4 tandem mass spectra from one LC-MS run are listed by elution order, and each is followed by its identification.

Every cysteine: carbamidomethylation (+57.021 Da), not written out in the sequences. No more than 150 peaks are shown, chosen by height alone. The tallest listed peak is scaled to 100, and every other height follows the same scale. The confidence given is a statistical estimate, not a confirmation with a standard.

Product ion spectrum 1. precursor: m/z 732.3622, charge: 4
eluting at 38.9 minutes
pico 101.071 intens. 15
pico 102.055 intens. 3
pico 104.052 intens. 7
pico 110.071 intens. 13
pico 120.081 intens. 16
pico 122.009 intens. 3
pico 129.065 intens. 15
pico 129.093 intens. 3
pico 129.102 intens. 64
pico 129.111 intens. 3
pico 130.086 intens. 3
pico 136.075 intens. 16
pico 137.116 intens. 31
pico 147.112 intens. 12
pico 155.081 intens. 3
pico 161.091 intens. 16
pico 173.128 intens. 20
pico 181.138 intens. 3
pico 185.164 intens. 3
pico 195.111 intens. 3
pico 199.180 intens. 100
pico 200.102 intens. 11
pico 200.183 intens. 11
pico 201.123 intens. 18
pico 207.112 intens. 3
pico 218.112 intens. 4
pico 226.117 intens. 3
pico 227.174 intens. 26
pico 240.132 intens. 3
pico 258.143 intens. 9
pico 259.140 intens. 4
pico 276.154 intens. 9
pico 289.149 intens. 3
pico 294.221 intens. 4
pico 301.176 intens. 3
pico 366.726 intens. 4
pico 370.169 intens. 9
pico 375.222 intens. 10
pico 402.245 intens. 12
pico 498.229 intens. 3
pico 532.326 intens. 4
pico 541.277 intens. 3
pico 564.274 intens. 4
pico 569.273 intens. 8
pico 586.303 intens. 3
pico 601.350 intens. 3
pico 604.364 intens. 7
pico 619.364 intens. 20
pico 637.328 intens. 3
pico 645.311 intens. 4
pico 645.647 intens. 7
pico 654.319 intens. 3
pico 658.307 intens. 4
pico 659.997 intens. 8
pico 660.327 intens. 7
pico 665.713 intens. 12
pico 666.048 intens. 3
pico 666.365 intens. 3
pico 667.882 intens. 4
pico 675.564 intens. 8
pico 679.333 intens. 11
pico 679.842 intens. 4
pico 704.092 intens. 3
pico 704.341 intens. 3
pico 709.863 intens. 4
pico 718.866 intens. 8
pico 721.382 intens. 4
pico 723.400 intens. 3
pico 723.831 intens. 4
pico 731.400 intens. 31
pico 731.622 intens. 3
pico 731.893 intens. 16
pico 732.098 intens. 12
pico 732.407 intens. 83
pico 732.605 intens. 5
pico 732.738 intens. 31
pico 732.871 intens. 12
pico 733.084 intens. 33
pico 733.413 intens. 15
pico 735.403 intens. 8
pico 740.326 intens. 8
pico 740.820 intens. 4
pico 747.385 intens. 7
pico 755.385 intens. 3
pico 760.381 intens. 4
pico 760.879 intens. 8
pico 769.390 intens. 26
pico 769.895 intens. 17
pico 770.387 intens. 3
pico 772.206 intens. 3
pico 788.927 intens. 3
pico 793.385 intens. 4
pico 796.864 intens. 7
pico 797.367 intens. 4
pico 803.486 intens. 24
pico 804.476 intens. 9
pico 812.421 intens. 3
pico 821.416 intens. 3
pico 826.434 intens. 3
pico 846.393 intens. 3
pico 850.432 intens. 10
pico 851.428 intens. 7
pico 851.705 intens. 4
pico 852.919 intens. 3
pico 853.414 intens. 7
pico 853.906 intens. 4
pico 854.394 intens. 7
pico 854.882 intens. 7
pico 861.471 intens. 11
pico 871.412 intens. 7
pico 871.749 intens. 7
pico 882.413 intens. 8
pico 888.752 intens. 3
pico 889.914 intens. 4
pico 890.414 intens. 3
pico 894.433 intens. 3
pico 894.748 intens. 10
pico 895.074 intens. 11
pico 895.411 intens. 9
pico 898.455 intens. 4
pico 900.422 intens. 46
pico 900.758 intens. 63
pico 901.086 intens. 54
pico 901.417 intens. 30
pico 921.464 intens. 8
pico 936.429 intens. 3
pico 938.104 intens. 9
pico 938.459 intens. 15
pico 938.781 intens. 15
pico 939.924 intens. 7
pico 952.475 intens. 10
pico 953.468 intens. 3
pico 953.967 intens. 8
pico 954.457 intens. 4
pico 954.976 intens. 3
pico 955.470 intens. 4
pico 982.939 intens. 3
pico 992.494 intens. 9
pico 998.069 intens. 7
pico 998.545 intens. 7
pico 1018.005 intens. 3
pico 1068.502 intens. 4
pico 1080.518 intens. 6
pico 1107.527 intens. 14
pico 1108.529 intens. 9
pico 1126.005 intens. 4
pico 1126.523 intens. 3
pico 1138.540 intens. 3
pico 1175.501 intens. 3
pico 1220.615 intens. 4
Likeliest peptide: IISSFKNKEDQYDHLDAADMTKVEK picked at isotope +1 (0.90)
Mods: none; Explained intensity: 46%; Neutral mass: 2925.420 Da (M+1 peak)
Assignments: 147.112 y(1) | 276.154 y(2) | 375.222 y(3) | 604.364 y(5) | 735.403 y(6) | 850.432 y(7) | 921.464 y(8) | 992.494 y(9) | 1107.527 y(10) | 1220.615 y(11) | 679.333 y(12)++ | 882.413 y(15)++ | 939.924 y(16)++ | 1068.502 y(18)++ | 793.385 y(20)+++ | 871.412 y(22)+++ | 900.422 y(23)+++ | 675.564 y(23)++++ | 938.104 y(24)+++ | 227.174 b(2) | 853.414 b(14)++ | 569.273 b(14)+++ | 645.311 b(16)+++ | 129.102 y(1)-H2O | 130.086 y(1)-NH3 | 258.143 y(2)-H2O | 637.328 b(11)-NH3++ | 199.180 a(2) | 173.128 int. IS-CO | 201.123 int. IS | 101.071 Q immonium | 102.055 E immonium | 104.052 M immonium | 110.071 H immonium | 120.081 F immonium | 136.075 Y immonium | 200.183 a(2) iso1 | 645.647 b(16)+++ iso1 | 851.428 y(7) iso1 | 871.749 y(22)+++ iso1 | 900.758 y(23)+++ iso1 | 901.086 y(23)+++ iso2 | 901.417 y(23)+++ iso3 | 1108.529 y(10) iso1

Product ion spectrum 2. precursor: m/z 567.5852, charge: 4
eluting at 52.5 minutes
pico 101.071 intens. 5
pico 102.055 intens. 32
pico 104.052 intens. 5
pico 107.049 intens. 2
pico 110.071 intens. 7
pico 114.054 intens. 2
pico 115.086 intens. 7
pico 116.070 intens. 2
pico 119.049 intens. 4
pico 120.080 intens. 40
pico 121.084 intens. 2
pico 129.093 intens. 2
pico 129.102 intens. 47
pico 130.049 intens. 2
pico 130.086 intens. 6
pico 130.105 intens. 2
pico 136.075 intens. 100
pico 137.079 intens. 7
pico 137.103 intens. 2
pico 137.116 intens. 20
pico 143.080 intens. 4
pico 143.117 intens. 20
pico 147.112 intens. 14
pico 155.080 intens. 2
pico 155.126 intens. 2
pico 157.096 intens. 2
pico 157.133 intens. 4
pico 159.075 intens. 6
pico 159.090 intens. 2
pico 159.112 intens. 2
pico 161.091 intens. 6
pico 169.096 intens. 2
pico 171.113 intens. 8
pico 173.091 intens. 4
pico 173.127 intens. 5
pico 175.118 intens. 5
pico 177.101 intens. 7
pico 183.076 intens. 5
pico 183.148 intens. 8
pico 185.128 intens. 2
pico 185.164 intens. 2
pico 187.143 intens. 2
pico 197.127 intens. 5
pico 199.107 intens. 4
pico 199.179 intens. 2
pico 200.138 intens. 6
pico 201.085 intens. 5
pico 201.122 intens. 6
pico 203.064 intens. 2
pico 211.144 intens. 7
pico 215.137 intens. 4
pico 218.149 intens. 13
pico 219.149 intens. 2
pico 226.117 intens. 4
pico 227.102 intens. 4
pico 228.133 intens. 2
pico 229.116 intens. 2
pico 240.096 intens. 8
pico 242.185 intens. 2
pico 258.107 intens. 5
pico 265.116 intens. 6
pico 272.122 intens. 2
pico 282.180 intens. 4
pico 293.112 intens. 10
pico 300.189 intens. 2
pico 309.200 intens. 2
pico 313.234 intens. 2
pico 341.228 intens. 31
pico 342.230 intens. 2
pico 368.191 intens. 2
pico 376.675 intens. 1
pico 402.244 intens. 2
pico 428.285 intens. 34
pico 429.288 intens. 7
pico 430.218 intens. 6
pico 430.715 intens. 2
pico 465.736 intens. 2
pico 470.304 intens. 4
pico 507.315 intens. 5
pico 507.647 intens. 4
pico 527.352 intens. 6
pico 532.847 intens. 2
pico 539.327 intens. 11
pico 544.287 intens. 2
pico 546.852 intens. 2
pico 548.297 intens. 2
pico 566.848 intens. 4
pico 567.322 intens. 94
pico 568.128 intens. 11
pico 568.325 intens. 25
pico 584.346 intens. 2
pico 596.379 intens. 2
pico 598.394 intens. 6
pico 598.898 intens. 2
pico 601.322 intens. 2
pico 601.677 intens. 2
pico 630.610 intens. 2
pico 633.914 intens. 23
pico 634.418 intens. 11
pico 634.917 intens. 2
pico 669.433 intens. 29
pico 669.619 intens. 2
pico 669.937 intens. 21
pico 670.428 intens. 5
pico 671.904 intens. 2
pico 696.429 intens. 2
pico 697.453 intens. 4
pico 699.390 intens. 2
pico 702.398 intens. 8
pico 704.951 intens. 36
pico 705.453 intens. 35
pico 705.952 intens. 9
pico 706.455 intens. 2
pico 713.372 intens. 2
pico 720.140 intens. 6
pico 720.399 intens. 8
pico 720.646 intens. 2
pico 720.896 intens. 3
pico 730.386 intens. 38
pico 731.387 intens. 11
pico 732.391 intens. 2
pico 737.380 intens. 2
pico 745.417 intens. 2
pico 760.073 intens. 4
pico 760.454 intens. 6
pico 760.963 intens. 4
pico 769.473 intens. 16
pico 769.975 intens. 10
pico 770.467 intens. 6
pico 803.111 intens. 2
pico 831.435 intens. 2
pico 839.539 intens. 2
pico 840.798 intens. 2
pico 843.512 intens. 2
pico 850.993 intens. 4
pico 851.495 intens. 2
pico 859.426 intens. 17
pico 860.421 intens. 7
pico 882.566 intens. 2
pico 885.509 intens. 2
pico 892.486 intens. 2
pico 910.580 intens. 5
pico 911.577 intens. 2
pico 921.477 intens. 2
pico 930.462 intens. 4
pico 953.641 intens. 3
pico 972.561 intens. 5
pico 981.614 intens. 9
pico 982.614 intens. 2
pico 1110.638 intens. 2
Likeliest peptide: RLAPEYEAAATRLKGIVPLAK (0.99)
Mods: none; Explained intensity: 61%; Neutral mass: 2266.312 Da
Assignments: 147.112 y(1) | 218.149 y(2) | 428.285 y(4) | 527.352 y(5) | 697.453 y(7) | 598.394 y(11)++ | 633.914 y(12)++ | 669.433 y(13)++ | 704.951 y(14)++ | 470.304 y(14)+++ | 769.473 y(15)++ | 341.228 b(3) | 730.386 b(6) | 859.426 b(7) | 430.218 b(7)++ | 930.462 b(8) | 465.736 b(8)++ | 129.102 y(1)-H2O | 130.086 y(1)-NH3 | 200.138 y(2)-H2O | 201.122 y(2)-NH3 | 313.234 a(3) | 831.435 a(7) | 115.086 int. AA-CO | 143.080 int. AA | 143.117 int. GI-CO | 155.080 int. AT-H2O | 157.133 int. LA-CO | 169.096 int. AP | 171.113 int. GI | 173.091 int. AT | 183.076 int. EA-H2O | 183.148 int. PL-CO | 185.128 int. LA | 197.127 int. VP | 199.107 int. PE-CO | 201.085 int. EA | 211.144 int. PL | 227.102 int. PE | 242.185 int. LK | 265.116 int. EY-CO | 272.122 int. EAA | 282.180 int. LAP | 293.112 int. EY | 102.055 E immonium | 136.075 Y immonium | 130.105 y(1)-H2O iso1 | 137.079 Y immonium iso1 | 342.230 b(3) iso1 | 429.288 y(4) iso1 | 598.898 y(11)++ iso1 | 634.418 y(12)++ iso1 | 634.917 y(12)++ iso2 | 669.937 y(13)++ iso1 | 705.453 y(14)++ iso1 | 705.952 y(14)++ iso2 | 706.455 y(14)++ iso3 | 731.387 b(6) iso1 | 732.391 b(6) iso2 | 769.975 y(15)++ iso1

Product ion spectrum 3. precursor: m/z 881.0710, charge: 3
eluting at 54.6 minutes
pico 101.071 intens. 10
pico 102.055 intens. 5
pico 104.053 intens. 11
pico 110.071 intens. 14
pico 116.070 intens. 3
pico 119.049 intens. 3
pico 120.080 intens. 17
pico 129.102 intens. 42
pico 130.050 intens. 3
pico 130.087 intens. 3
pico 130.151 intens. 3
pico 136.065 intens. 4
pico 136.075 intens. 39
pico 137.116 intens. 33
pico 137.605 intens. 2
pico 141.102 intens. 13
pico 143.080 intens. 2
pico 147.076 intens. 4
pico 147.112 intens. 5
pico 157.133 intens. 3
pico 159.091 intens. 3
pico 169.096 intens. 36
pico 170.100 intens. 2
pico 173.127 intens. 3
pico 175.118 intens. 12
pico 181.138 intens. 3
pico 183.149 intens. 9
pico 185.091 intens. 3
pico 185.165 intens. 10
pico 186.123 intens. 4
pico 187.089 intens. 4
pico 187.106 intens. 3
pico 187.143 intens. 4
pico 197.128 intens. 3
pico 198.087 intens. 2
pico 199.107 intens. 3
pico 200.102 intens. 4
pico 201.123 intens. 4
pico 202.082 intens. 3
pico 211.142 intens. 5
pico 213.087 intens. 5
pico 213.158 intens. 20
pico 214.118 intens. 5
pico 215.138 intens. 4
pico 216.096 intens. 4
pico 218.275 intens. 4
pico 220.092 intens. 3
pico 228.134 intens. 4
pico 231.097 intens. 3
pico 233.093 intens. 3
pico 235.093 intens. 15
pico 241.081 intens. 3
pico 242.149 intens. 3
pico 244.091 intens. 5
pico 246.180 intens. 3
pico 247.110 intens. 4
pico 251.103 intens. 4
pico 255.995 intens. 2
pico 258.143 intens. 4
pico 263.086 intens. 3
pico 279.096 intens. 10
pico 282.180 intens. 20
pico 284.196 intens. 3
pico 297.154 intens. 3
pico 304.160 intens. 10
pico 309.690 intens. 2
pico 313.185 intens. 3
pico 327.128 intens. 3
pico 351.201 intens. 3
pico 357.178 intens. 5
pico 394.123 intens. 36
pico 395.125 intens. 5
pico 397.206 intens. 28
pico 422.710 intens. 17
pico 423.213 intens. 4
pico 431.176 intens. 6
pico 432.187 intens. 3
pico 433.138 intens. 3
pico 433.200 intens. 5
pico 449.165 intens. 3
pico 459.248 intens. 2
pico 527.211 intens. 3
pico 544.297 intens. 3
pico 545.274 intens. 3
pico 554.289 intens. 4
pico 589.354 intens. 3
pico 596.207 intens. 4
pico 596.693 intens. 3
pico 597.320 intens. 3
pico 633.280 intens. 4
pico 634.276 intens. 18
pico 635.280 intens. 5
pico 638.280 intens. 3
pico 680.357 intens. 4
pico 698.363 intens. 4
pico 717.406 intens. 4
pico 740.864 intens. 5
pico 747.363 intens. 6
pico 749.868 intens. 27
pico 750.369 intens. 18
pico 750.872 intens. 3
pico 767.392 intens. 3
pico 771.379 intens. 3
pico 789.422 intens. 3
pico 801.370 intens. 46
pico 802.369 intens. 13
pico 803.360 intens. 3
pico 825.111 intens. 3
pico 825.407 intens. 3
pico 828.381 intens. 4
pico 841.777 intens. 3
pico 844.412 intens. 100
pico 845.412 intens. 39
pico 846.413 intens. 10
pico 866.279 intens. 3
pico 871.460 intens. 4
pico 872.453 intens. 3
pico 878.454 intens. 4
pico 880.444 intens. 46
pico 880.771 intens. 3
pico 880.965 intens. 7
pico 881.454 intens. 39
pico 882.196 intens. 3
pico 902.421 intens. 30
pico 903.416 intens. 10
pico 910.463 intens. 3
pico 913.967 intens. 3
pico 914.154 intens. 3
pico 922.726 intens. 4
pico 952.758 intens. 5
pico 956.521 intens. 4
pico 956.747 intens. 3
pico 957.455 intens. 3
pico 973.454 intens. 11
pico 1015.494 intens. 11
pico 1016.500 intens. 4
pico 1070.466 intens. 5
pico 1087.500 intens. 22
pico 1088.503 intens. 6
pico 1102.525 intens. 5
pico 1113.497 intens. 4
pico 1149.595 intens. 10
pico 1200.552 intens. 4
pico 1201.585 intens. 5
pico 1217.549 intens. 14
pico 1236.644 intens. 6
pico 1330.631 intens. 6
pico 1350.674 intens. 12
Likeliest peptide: YDDMAAAMKNVTELNEPLSNEER picked at isotope +1 (0.90)
Mods: none; Explained intensity: 31%; Neutral mass: 2640.191 Da (M+1 peak)
Assignments: 175.118 y(1) | 304.160 y(2) | 433.200 y(3) | 634.276 y(5) | 747.363 y(6) | 844.412 y(7) | 422.710 y(7)++ | 973.454 y(8) | 1087.500 y(9) | 279.096 b(2) | 394.123 b(3) | 1070.466 y(9)-NH3 | 251.103 a(2) | 214.118 int. AAA | 357.178 int. ELN | 433.138 int. DDMA | 102.055 E immonium | 104.053 M immonium | 136.075 Y immonium | 395.125 b(3) iso1 | 423.213 y(7)++ iso1 | 635.280 y(5) iso1 | 845.412 y(7) iso1 | 846.413 y(7) iso2 | 1088.503 y(9) iso1

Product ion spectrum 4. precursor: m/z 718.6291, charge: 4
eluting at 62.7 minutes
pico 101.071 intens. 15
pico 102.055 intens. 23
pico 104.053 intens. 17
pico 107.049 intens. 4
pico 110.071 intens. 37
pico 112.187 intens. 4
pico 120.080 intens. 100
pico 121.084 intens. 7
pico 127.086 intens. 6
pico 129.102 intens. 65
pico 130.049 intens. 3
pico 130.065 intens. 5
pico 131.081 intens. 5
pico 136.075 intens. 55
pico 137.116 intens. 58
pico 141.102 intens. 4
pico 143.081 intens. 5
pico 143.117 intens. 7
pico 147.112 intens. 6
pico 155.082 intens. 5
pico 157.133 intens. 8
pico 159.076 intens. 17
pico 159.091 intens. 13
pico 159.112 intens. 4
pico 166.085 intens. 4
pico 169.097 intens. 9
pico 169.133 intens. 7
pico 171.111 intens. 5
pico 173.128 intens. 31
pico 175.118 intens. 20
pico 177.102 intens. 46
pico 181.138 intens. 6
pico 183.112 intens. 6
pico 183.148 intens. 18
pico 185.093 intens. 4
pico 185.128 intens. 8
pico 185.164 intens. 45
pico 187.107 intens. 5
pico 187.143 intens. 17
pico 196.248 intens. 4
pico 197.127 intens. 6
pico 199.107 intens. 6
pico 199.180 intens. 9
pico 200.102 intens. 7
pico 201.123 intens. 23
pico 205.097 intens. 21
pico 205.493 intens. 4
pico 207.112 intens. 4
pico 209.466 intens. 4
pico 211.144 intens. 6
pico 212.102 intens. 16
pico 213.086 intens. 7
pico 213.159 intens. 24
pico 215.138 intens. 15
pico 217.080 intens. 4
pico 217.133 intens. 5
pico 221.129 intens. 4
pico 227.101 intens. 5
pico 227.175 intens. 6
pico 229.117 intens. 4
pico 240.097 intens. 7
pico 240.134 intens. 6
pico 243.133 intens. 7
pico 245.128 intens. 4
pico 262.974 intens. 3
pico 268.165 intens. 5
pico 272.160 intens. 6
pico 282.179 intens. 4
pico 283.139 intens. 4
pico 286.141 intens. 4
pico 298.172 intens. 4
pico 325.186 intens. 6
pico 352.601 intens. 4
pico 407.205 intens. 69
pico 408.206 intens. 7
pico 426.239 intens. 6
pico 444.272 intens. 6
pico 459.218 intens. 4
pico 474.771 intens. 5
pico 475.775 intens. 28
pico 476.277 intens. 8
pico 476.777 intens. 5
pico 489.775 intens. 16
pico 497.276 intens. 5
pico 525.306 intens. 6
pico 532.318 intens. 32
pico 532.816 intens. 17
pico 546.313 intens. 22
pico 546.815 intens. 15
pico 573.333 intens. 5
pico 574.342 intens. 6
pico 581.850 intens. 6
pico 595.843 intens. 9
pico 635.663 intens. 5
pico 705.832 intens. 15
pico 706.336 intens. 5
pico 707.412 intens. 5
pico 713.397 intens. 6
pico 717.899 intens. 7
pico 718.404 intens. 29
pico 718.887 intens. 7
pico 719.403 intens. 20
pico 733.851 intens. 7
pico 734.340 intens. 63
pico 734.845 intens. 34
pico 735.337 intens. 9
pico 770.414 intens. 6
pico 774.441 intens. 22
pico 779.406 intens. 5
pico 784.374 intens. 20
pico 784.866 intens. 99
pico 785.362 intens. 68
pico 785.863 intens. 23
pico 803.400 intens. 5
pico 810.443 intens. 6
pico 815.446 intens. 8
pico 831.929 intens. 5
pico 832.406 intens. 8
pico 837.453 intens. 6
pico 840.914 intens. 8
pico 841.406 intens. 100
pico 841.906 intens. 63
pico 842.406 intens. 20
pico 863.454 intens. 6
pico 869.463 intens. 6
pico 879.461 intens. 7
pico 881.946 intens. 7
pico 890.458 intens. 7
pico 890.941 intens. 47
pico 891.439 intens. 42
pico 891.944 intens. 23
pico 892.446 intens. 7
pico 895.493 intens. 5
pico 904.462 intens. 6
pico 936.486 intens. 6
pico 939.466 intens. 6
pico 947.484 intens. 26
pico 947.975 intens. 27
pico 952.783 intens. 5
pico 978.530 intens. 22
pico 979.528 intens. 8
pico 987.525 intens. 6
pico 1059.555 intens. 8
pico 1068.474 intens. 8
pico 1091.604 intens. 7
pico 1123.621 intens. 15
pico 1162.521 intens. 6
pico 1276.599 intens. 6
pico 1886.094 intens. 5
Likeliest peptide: GFFKKGDVVIVLTGWRPGSGFTN(deam)TMR (0.90)
Mods: deamidation on N23; Explained intensity: 55%; Neutral mass: 2870.487 Da
Assignments: 175.118 y(1) | 407.205 y(3) | 1068.474 y(10) | 705.832 y(12)++ | 734.340 y(13)++ | 784.866 y(14)++ | 841.406 y(15)++ | 890.941 y(16)++ | 947.484 y(17)++ | 205.097 b(2) | 879.461 b(8) | 978.530 b(9) | 489.775 b(9)++ | 1091.604 b(10) | 546.313 b(10)++ | 595.843 b(11)++ | 832.406 y(15)-H2O++ | 881.946 y(16)-H2O++ | 815.446 b(15)-H2O++ | 177.102 a(2) | 127.086 int. PG-CO | 131.081 int. TG-CO | 155.082 int. PG | 159.076 int. TG | 185.164 int. VI-CO | 187.143 int. LT-CO | 197.127 int. LT-H2O | 213.159 int. VI | 215.138 int. LT | 217.080 int. TN(deam) | 272.160 int. LTG | 104.053 M immonium | 120.080 F immonium | 159.091 W immonium | 121.084 F immonium iso1 | 408.206 y(3) iso1 | 546.815 b(10)++ iso1 | 706.336 y(12)++ iso1 | 734.845 y(13)++ iso1 | 785.362 y(14)++ iso1 | 785.863 y(14)++ iso2 | 841.906 y(15)++ iso1 | 842.406 y(15)++ iso2 | 891.439 y(16)++ iso1 | 891.944 y(16)++ iso2 | 892.446 y(16)++ iso3 | 979.528 b(9) iso1

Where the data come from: Derived from Homo sapiens. Sample conditions: material: cell lysate; method: SILAC, Q Exactive; silac pair: MCF-10A vs MCF-7. The peptides result from digestion with trypsin. Note that fragmentation was by HCD.